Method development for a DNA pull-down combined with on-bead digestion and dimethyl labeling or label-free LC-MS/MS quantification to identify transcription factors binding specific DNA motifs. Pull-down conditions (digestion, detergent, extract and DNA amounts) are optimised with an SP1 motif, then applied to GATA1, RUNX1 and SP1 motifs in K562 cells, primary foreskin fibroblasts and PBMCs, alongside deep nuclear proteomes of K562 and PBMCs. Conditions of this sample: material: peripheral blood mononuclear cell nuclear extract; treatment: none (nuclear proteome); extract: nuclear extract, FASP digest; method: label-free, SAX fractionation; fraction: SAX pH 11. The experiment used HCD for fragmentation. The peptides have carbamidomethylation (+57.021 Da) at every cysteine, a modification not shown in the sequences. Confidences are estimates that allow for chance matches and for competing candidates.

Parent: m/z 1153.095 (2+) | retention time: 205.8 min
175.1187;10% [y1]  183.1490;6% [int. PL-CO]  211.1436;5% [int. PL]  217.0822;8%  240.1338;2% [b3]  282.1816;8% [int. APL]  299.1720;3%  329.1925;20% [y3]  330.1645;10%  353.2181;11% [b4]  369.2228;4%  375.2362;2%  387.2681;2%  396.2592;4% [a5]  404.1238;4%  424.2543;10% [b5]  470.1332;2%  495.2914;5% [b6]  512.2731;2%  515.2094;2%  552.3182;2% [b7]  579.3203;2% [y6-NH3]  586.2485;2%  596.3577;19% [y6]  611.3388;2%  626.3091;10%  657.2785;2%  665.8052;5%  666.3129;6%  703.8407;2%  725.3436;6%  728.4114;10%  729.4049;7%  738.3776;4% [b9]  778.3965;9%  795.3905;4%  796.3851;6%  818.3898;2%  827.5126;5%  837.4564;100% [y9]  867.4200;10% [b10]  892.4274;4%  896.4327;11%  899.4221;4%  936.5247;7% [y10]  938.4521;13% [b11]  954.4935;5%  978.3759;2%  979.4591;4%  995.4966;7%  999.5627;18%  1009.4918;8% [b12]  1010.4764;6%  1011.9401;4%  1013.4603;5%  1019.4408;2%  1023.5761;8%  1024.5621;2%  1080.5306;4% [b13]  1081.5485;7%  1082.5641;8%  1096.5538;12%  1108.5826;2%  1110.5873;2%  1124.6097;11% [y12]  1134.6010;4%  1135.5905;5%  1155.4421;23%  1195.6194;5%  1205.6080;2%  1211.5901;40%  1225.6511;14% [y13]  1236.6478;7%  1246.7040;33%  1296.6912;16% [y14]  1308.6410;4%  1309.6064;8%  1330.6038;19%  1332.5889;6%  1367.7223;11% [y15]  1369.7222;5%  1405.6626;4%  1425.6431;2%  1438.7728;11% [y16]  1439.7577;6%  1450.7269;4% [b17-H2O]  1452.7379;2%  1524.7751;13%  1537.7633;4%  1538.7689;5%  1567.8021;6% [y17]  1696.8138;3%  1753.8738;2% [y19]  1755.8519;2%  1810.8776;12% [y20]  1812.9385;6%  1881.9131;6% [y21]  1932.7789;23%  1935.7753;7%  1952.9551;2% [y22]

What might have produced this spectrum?
AAPLAAGGEEAAATTSVPGSPGLPGR
Chance of being right: 0.99
Lower-ranked matches: nothing close